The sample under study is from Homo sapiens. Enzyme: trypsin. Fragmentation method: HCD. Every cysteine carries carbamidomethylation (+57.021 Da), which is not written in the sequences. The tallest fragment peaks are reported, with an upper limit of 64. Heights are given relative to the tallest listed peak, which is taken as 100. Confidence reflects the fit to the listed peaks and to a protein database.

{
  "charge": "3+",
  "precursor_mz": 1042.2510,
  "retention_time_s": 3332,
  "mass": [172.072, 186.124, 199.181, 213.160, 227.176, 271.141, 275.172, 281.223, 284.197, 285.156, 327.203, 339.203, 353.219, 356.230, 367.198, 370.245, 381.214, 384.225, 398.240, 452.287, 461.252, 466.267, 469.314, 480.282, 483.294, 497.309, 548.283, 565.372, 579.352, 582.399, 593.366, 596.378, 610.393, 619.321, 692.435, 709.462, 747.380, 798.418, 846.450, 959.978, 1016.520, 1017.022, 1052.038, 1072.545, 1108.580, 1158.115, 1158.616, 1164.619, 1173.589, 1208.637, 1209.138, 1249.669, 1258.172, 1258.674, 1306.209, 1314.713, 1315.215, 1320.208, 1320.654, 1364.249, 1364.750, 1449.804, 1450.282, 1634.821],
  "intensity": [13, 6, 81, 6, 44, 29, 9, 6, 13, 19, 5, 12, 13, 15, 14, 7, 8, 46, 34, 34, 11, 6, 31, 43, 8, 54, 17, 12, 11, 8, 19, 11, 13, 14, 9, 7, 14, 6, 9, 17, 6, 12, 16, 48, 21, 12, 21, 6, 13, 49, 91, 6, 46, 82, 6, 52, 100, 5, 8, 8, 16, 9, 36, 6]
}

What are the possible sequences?
LLGNVLVTVLAIHFGKEFTPEVQASWQK, very strong, 99%

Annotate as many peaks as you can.
172.072 (internal GN), 186.124 (internal GK), 199.181 (a2), 213.160 (internal VL), 227.176 (b2), 271.141 (internal GNV), 275.172 (y2), 284.197 (b3), 285.156 (internal LGN), 327.203 (internal NVL), 370.245 (a4), 381.214 (b4-NH3), 384.225 (internal LGNV), 398.240 (b4), 461.252 (y3), 469.314 (a5), 480.282 (b5-NH3), 497.309 (b5), 548.283 (y4), 582.399 (a6), 593.366 (b6-NH3), 610.393 (b6), 619.321 (y5), 692.435 (b7-NH3), 709.462 (b7), 747.380 (y6), 846.450 (y7), 959.978 (y16²⁺), 1016.520 (y17²⁺), 1017.022 (y17²⁺ 13C), 1052.038 (y18²⁺), 1072.545 (y9), 1108.580 (y19²⁺), 1158.115 (y20²⁺), 1158.616 (y20²⁺ 13C), 1173.589 (y10), 1208.637 (y21²⁺), 1209.138 (y21²⁺ 13C), 1249.669 (y22-NH3²⁺), 1258.172 (y22²⁺), 1258.674 (y22²⁺ 13C), 1306.209 (y23-NH3²⁺), 1314.713 (y23²⁺), 1315.215 (y23²⁺ 13C), 1320.654 (y11), 1364.249 (y24²⁺), 1364.750 (y24²⁺ 13C), 1634.821 (y14)

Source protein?
Hemoglobin subunit gamma-2 (HBG2, P69892), residues 106 to 133 (other genes whose proteins hold it: 1).

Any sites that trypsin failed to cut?
The sequence shows 1: after K16.

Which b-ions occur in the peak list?
b2, b3, b4, b5, b6 and b7.

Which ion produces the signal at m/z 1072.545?
m/z 1072.545 is assigned as y9, that is, the last 9 residues (PEVQASWQK), charge 1+.